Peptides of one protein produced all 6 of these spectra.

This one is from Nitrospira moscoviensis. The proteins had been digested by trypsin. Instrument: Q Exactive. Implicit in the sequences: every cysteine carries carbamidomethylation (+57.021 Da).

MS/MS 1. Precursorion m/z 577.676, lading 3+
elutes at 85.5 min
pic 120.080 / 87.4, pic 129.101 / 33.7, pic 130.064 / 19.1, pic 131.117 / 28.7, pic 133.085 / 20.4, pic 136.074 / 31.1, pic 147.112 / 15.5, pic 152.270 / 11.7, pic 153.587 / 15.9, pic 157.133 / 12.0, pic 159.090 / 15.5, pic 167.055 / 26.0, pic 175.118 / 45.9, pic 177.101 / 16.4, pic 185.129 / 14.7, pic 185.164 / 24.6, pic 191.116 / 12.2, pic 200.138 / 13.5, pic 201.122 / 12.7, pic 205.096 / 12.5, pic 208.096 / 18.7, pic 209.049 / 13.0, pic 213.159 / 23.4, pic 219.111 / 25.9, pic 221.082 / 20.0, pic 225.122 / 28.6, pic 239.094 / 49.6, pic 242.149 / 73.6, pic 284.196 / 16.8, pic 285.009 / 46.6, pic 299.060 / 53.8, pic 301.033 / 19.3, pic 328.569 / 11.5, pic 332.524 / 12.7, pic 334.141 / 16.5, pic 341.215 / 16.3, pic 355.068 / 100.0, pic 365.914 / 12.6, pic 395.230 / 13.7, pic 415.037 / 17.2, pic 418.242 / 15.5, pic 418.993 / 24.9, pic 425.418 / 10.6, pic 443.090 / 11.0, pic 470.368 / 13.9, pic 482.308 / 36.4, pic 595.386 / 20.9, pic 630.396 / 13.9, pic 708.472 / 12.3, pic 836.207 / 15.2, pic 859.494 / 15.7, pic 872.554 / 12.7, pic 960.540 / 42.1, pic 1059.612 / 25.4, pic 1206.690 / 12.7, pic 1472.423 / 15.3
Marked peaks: y1 +R = 175.118, y3 +KD = 418.242, y5 +LV = 630.396, y7 +TQ = 859.494, y8 +T = 960.540, y9 +V = 1059.612, y10 +F = 1206.690, b2 +LQ = 242.149, b3 +V = 341.215, b2-NH3 = 225.122, VLA internal = 284.196, immonium F = 120.080
Sequence: LQVLAFVTTQLVKDR (99%)

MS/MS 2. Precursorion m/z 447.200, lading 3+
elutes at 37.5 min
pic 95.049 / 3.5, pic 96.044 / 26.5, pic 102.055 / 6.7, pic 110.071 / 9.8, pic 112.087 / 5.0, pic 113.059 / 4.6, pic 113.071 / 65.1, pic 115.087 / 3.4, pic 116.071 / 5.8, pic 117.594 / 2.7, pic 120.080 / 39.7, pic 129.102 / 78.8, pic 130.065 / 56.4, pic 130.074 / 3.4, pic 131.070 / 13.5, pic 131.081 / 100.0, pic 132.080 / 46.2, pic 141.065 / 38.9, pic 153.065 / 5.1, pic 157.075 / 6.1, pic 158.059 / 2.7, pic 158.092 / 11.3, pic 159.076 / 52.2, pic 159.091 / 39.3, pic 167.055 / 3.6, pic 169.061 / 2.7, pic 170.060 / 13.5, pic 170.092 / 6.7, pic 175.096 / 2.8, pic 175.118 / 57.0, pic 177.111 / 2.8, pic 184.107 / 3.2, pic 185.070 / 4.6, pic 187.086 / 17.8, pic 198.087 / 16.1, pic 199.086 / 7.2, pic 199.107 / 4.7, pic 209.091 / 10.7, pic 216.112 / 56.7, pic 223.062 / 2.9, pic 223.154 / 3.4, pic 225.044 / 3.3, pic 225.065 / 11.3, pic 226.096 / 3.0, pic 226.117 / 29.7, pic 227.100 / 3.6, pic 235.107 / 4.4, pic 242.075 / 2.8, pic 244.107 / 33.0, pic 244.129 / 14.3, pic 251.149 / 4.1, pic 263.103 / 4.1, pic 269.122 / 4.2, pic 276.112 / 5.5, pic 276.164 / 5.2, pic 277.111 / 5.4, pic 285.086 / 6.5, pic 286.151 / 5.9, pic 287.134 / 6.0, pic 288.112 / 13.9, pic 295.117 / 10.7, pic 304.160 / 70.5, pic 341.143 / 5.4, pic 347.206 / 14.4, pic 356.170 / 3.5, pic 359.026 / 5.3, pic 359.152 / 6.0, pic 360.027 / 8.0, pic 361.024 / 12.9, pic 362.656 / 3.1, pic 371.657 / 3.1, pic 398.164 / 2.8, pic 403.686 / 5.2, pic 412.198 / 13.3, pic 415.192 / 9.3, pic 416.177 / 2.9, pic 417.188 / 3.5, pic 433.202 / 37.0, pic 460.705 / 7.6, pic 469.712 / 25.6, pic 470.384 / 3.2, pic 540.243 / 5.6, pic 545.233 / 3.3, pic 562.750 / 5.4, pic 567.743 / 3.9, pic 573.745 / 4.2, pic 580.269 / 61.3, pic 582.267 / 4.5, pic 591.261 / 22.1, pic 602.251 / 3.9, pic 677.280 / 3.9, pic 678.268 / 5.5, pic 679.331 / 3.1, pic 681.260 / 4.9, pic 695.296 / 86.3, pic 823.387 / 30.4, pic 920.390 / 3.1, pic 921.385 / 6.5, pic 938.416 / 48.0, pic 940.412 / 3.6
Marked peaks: y1 +R = 175.118, y2 +E = 304.160, y3 +E = 433.202, y4 +F = 580.269, y5 +D = 695.296, y6 +K = 823.387, y6++ = 412.198, y7 +D = 938.416, y7++ = 469.712, y8++ +W = 562.750, y9++ +G = 591.261, b2 +GT = 159.076, y1-NH3 = 158.092, y2-H2O = 286.151, y2-NH3 = 287.134, y3-H2O = 415.192, y3-NH3 = 416.177, y5-H2O = 677.280, y5-NH3 = 678.268, y6-NH3++ = 403.686, y7-NH3 = 921.385, y7-H2O++ = 460.705, b2-H2O = 141.065, b3-H2O = 198.087, b7-H2O++ = 371.657, a2 = 131.081, GW-CO internal = 216.112, DF-CO internal = 235.107, GW internal = 244.107, DK internal = 244.129, DF internal = 263.103, DKD internal = 359.152, WDKD internal = 545.233, immonium E = 102.055, immonium R-NH3 = 112.087, immonium F = 120.080, immonium W = 159.091
Sequence: GTGWDKDFEER (99%)

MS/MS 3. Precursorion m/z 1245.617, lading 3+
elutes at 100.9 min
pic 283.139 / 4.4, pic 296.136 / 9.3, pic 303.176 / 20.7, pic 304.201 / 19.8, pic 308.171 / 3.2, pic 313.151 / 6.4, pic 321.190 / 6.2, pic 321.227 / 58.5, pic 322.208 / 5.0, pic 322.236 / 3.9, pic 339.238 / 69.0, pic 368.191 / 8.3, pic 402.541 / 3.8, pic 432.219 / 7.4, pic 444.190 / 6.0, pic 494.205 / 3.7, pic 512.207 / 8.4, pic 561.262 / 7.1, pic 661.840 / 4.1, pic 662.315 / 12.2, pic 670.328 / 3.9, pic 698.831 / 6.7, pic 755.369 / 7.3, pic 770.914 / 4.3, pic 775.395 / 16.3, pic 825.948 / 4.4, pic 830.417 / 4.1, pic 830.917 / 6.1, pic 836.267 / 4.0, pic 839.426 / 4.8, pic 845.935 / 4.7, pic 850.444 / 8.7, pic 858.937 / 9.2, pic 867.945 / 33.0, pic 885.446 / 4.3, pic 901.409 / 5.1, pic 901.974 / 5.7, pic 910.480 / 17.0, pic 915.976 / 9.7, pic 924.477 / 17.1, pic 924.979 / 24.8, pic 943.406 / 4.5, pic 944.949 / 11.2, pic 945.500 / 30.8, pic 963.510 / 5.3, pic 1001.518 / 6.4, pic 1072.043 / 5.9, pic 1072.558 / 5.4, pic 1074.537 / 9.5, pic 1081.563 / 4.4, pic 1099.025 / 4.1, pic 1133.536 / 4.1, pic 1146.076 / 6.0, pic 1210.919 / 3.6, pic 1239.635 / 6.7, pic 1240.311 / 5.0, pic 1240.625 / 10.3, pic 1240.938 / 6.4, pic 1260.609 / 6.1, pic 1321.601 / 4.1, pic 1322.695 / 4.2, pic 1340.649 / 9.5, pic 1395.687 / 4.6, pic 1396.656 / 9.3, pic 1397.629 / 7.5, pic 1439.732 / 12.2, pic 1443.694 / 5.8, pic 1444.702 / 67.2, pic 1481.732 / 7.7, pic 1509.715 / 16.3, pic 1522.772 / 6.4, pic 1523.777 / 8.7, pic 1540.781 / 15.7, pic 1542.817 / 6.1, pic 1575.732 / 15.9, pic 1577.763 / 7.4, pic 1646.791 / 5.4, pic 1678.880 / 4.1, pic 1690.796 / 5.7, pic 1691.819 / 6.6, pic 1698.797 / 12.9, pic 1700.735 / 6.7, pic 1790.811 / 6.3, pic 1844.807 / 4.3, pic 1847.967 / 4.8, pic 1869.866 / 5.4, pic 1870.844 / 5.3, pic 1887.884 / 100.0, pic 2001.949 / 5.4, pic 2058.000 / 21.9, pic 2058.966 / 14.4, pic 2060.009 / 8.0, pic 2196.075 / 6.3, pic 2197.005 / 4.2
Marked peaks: y2 +QR = 303.176, y3 +E = 432.219, y4 +E = 561.262, y5 +T = 662.315, y6 +L = 775.395, y8 +GI = 945.500, y9 +E = 1074.537, y10 +W = 1260.609, y12 +PS = 1444.702, y13 +M = 1575.732, y14 +A = 1646.791, y16 +GS = 1790.811, y17 +P = 1887.884, y19 +GL = 2058.000, y31++ = 1698.797, b3 +KPI = 339.238, b8 = 850.444, b9 +L = 963.510, b11 +FE = 1239.635, b13 +TV = 1439.732, b14 +T = 1540.781, b14++ = 770.914, b15++ +H = 839.426, b16++ +G = 867.945, b17 +L = 1847.967, b17++ = 924.477, b19++ +PG = 1001.518, b22++ +SAM = 1146.076, b26++ = 1395.687, y17-H2O = 1869.866, y17-NH3 = 1870.844, b3-H2O = 321.227, b3-NH3 = 322.208, b12-H2O = 1322.695, b12-H2O++ = 661.840, b14-H2O = 1522.772, b14-NH3 = 1523.777, b15-H2O++ = 830.417, b15-NH3++ = 830.917, b16-H2O++ = 858.937, b17-NH3++ = 915.976, b21-NH3++ = 1072.043, PGQ internal = 283.139, THG internal = 296.136, HGL internal = 308.171, PGSA internal = 313.151, PGSAM internal = 444.190, PGQND internal = 512.207, b17++ 13C = 924.979
Sequence: KPIPGQNDLFETVTHGLPGSAMPSWEGILTEEQR (99%)

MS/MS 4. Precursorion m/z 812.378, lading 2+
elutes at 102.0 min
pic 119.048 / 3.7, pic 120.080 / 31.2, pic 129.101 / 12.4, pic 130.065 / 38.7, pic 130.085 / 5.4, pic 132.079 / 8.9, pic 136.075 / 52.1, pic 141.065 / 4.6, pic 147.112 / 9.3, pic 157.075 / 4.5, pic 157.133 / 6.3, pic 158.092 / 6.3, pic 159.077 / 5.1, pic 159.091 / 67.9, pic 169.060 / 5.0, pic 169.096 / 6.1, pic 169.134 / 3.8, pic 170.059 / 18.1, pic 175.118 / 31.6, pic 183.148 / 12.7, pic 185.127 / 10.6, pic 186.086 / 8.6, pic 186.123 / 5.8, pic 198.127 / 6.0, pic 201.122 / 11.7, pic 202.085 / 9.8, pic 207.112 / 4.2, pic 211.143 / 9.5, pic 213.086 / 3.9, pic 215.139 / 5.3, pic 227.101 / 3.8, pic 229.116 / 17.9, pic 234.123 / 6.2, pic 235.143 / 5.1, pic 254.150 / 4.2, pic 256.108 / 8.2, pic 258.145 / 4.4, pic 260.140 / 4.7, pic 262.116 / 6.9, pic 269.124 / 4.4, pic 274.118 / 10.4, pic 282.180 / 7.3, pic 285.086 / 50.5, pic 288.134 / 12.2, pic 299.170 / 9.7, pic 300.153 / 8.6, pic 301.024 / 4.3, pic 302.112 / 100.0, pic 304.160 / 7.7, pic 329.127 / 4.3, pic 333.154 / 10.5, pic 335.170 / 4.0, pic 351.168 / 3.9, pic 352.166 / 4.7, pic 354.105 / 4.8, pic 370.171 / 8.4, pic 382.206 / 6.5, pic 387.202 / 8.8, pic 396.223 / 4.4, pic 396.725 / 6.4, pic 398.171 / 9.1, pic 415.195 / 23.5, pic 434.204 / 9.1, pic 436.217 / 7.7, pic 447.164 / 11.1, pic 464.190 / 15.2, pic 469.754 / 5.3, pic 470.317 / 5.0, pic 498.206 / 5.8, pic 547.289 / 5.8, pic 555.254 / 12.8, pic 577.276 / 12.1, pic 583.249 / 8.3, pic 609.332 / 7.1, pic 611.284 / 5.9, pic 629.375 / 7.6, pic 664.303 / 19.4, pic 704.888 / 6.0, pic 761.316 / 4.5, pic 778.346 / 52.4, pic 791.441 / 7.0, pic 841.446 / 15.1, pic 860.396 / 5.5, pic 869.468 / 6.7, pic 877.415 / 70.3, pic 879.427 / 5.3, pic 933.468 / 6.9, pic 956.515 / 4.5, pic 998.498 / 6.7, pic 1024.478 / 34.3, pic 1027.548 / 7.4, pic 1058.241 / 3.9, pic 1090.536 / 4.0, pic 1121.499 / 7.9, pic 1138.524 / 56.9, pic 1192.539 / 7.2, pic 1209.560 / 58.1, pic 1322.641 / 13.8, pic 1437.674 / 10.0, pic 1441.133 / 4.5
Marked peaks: y1 +R = 175.118, y2 +E = 304.160, y3 +C = 464.190, y4 +L = 577.276, y5 +S = 664.303, y6 +N = 778.346, y7 +V = 877.415, y8 +F = 1024.478, y9 +N = 1138.524, y10 +A = 1209.560, y11 +I = 1322.641, y12 +D = 1437.674, b2 +WD = 302.112, b3 +I = 415.195, y1-NH3 = 158.092, y3-NH3 = 447.164, y6-NH3 = 761.316, y7-NH3 = 860.396, y9-NH3 = 1121.499, y10-NH3 = 1192.539, b5-NH3 = 583.249, a2 = 274.118, a3 = 387.202, IA-CO internal = 157.133, IA internal = 185.127, AN internal = 186.086, SL internal = 201.122, DI internal = 229.116, NF-CO internal = 234.123, NF internal = 262.116, IAN internal = 299.170, DIA internal = 300.153, ANF internal = 333.154, immonium F = 120.080, immonium W = 159.091
Sequence: WDIANFVNSLCER (99%)

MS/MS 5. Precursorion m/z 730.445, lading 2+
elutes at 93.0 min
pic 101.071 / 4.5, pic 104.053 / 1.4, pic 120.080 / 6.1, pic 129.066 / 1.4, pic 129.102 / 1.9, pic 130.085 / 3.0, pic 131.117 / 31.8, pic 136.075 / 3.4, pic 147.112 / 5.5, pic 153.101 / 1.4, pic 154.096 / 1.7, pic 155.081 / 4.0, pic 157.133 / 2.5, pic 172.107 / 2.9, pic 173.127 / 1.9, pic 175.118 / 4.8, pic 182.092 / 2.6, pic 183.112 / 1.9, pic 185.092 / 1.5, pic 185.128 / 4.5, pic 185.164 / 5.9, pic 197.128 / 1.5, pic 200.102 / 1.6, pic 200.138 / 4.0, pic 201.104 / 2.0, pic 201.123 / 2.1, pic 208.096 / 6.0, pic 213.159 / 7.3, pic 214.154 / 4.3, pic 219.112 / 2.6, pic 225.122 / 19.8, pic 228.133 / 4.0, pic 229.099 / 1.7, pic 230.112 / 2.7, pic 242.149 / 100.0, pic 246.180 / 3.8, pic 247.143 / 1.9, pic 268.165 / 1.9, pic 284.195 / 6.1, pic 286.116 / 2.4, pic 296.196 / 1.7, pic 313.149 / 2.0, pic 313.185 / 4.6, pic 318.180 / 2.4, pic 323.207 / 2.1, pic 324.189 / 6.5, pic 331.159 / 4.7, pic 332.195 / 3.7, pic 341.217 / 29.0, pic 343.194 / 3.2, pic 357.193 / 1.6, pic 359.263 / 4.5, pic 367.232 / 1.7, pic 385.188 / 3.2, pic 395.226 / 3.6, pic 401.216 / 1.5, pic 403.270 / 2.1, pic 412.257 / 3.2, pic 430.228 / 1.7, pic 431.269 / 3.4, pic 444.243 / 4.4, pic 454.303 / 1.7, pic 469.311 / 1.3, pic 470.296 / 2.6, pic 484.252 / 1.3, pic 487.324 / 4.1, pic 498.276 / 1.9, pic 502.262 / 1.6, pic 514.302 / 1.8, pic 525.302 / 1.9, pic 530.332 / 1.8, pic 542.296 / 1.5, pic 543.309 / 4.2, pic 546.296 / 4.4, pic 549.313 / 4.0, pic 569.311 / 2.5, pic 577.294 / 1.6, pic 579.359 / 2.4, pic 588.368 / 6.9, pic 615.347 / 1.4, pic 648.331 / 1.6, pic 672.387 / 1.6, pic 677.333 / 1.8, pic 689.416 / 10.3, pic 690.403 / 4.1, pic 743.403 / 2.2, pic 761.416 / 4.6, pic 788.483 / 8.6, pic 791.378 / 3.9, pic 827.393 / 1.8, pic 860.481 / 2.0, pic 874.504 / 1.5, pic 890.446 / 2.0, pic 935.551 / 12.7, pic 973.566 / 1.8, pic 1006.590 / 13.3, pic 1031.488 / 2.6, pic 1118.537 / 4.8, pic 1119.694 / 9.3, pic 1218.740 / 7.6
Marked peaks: y1 +K = 147.112, y2 +V = 246.180, y3 +L = 359.263, y4 +Q = 487.324, y5 +T = 588.368, y6 +T = 689.416, y7 +V = 788.483, y8 +F = 935.551, y9 +A = 1006.590, y11 +VL = 1218.740, b2 +LQ = 242.149, b3 +V = 341.217, b4 +L = 454.303, b9 = 973.566, y1-H2O = 129.102, y1-NH3 = 130.085, y4-H2O = 469.311, y4-NH3 = 470.296, y6-NH3 = 672.387, b2-NH3 = 225.122, b3-H2O = 323.207, b3-NH3 = 324.189, a2 = 214.154, LA-CO internal = 157.133, VT-CO internal = 173.127, VT-H2O internal = 183.112, LA internal = 185.128, VL-CO internal = 185.164, QV-CO internal = 200.138, VT internal = 201.123, VL internal = 213.159, AF internal = 219.112, QV internal = 228.133, TQ internal = 230.112, FV internal = 247.143, VLA internal = 284.195, TTQ-H2O internal = 313.149, AFV internal = 318.180, TTQ internal = 331.159, LAF internal = 332.195, TQL internal = 343.194, VTTQ internal = 430.228, TTQL internal = 444.243, immonium Q = 101.071, immonium F = 120.080
Sequence: LQVLAFVTTQLVK (99%)

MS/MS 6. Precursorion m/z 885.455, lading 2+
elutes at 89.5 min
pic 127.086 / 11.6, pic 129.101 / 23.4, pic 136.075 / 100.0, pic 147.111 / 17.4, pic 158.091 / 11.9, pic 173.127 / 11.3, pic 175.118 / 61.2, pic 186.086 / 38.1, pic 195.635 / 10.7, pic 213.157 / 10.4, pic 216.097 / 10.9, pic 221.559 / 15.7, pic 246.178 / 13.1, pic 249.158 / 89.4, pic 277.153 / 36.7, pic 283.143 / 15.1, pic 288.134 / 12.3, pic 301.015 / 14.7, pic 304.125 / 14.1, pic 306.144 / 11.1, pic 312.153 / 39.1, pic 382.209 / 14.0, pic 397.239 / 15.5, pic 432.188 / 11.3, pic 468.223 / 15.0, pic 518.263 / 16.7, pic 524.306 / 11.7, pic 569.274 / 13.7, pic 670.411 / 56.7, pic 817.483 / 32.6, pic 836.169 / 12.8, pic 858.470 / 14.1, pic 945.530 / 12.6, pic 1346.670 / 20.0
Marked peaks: y1 +K = 147.111, y2 +V = 246.178, y6 = 670.411, y7 +F = 817.483, y8 +Q = 945.530, y12 = 1346.670, b2 +YL = 277.153, y1-H2O = 129.101, a2 = 249.158, IV internal = 213.157, TN internal = 216.097, FGT-H2O internal = 288.134, FGT internal = 306.144, PVD internal = 312.153, PVDIV internal = 524.306, immonium Y = 136.075
Sequence: YLFGTNEQFPVDIVK (99%)

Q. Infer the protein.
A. Putative Nitrite oxidoreductase, cytochrome c containing membrane subunit (NITMOv2_3640, A0A0K2GHE3).

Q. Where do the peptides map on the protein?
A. KPIPGQNDLFETVTHGLPGSAMPSWEGILTEEQR (112-145), LQVLAFVTTQLVK (146-158), LQVLAFVTTQLVKDR (146-160), WDIANFVNSLCER (275-287), YLFGTNEQFPVDIVK (441-455), GTGWDKDFEER (467-477).

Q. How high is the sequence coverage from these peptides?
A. Coverage 15% (88/591 residues).